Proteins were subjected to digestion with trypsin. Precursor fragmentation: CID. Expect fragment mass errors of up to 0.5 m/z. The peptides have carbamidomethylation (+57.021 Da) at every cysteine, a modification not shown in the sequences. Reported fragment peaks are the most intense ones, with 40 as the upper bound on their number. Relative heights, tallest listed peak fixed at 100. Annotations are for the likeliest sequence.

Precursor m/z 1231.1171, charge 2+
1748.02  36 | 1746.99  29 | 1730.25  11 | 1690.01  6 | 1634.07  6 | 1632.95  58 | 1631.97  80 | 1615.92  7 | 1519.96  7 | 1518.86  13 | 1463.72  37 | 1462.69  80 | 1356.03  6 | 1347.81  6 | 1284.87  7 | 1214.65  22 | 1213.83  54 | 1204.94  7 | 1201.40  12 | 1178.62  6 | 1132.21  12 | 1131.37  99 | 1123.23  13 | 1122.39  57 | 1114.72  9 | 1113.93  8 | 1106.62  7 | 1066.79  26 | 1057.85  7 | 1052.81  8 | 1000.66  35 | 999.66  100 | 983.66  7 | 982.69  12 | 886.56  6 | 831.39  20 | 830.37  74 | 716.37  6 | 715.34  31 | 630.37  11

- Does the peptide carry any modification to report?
  No, there is none to report.

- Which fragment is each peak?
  [(715.34, "b6"), (716.37, "b6 13C"), (830.37, "b7"), (831.39, "b7 13C"), (886.56, "y7"), (982.69, "y8-NH3"), (983.66, "y8-NH3 13C"), (999.66, "y8"), (1000.66, "y8 13C"), (1066.79, "y18^2"), (1106.62, "b9"), (1114.72, "y9"), (1131.37, "y19^2"), (1284.87, "y11"), (1347.81, "b12"), (1462.69, "b13"), (1463.72, "b13 13C"), (1518.86, "y13"), (1519.96, "y13 13C"), (1631.97, "y14"), (1632.95, "y14 13C"), (1746.99, "y15"), (1748.02, "y15 13C")]

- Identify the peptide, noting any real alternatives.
  AEERNDDLYAGIDLINNKLER
Conf.: confident

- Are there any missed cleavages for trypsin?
  Missed after R4 and K18; count 2.

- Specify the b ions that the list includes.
  b6, b7, b9, b12 and b13.

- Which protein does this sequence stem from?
  Ribosome hibernation promotion factor (hpf, Q99VM3), residues 67 to 87.